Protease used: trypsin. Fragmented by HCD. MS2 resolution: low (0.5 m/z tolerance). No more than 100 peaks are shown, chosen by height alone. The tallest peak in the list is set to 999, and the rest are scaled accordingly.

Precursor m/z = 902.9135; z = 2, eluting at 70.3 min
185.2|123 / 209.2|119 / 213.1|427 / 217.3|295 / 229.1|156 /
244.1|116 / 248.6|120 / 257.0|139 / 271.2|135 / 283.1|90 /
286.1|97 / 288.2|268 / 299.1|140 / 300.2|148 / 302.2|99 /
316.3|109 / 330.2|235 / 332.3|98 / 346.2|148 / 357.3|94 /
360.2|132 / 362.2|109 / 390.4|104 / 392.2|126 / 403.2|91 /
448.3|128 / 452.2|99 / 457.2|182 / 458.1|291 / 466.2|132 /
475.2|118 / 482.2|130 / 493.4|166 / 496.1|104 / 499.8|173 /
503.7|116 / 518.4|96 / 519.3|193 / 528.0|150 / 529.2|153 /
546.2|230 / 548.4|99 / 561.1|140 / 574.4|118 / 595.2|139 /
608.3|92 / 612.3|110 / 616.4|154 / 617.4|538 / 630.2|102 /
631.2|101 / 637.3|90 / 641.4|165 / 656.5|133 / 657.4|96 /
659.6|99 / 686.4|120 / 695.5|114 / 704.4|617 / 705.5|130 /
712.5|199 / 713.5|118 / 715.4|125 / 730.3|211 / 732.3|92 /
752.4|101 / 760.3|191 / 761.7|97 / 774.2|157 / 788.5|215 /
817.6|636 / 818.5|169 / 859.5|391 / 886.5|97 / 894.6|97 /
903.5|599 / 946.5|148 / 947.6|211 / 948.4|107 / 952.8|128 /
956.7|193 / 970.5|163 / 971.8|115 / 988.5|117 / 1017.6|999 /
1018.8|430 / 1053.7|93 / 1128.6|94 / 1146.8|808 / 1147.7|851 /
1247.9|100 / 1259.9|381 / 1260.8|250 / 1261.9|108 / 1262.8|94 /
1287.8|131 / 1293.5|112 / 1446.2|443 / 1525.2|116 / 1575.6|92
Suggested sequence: ETEDALEAEISGENAAR
Estimated confidence: 99%
Other candidates: none
Mods: none; Elemental formula: C72H117N21O33; Error: +0.1 ppm; Intensity explained: 39%; Cleavages seen: 9 of 16; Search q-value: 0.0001; From protein: Jag-related protein (DR_0246, Q9RXR1); Location: 70-86; Species: Deinococcus radiodurans; Precursor neutral mass: 1803.812 Da
Ions assigned:
213.1	b2-H2O
332.3	a3
360.2	b3
457.2	b4-H2O
475.2	b4
518.4	a5
546.2	b5
617.4	y6
641.4	b6-H2O
659.6	b6
704.4	y7
705.5	y7 isotope
788.5	b7
817.6	y8
818.5	y8 isotope
859.5	b8
946.5	y9
970.5	b9-H2O
988.5	b9
1017.6	y10
1018.8	y10 isotope
1146.8	y11
1259.9	y12
1260.8	y12 isotope